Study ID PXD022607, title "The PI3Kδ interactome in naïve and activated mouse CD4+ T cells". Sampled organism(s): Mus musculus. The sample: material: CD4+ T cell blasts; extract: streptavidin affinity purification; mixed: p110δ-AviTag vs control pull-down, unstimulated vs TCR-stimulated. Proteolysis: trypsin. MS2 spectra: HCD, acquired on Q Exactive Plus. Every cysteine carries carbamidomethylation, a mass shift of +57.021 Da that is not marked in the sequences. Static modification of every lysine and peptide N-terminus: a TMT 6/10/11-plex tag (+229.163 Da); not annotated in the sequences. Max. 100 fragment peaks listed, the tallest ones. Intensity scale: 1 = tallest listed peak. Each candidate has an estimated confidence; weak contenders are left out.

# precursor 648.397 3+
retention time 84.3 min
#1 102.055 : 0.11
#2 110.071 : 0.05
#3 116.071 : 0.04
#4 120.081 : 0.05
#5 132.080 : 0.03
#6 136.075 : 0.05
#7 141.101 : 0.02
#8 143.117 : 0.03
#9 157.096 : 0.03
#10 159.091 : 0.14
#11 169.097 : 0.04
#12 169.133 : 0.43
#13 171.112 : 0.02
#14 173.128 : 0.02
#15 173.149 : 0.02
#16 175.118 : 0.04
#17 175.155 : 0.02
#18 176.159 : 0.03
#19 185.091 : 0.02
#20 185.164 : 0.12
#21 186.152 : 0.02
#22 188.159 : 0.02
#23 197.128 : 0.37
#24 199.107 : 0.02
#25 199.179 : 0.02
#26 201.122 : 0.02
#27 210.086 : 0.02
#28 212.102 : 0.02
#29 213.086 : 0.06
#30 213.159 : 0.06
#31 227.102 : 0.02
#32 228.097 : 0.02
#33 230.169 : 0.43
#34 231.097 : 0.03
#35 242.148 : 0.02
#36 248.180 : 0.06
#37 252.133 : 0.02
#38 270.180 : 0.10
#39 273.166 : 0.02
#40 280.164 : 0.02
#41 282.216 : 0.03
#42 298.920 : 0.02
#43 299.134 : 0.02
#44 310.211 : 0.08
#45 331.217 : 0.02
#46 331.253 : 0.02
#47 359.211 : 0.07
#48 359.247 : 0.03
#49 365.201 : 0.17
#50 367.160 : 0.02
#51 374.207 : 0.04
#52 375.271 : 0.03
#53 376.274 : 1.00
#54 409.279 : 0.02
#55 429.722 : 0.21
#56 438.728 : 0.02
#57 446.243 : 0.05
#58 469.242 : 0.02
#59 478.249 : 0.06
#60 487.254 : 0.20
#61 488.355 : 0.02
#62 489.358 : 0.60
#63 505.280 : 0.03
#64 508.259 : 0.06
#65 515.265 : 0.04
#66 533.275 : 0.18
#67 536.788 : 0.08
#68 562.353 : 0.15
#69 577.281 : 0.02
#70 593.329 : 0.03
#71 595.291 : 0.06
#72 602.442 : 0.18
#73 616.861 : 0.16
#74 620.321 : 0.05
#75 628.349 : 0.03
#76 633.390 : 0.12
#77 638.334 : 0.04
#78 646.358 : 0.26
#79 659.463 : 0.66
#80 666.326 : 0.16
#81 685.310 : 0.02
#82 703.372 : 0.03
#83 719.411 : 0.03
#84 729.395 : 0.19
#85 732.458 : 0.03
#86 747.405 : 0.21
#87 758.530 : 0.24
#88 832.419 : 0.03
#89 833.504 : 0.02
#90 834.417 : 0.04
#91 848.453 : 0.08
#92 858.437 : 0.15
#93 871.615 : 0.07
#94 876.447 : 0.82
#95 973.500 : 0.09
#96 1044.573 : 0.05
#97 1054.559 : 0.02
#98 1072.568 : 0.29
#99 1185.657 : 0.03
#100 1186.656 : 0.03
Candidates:
* ESSLTEPVIVGLLK (prob. 99%)
Modified residues: only the fixed ones; Cleavages seen: 13 of 13; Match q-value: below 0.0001; Protein match: Serine/threonine-protein phosphatase 2A 56 kDa regulatory subunit (Ppp2r5d, Q7TNL5); Location: 347-360; Species: Mus musculus; Measured neutral mass: 1942.169 Da; Residues whose order the peaks leave open: none
Peak identities: {"376.27": "y1", "876.45": "b6", "659.46": "y4", "489.36": "y2", "169.13": "int(PV-CO)", "230.17": "cleaved tag", "197.13": "int(PV)", "1072.57": "b8", "646.36": "b4", "758.53": "y5", "747.41": "b5", "729.40": "b5-H2O", "602.44": "y3", "533.28": "b3", "858.44": "b6-H2O", "185.16": "int(VI-CO)", "102.06": "imm(E)", "270.18": "int(IVG)", "973.50": "b7", "310.21": "int(PVI)", "848.45": "a6", "871.62": "y6", "359.21": "b1", "213.09": "int(TE-H2O)", "213.16": "int(VI)", "446.24": "b2", "1044.57": "a8", "515.27": "b3-H2O", "719.41": "a5", "505.28": "a3", "143.12": "int(GL-CO)", "628.35": "b4-H2O", "1186.66": "b9 iso1", "231.10": "int(TE)", "359.25": "y1-NH3", "1185.66": "b9", "157.10": "int(VG)", "227.10": "int(EP)", "171.11": "int(GL)", "173.13": "int(SL-CO)", "201.12": "int(SL)", "331.22": "a1", "199.11": "int(EP-CO)", "1054.56": "b8-H2O", "409.28": "int(PVIV)"}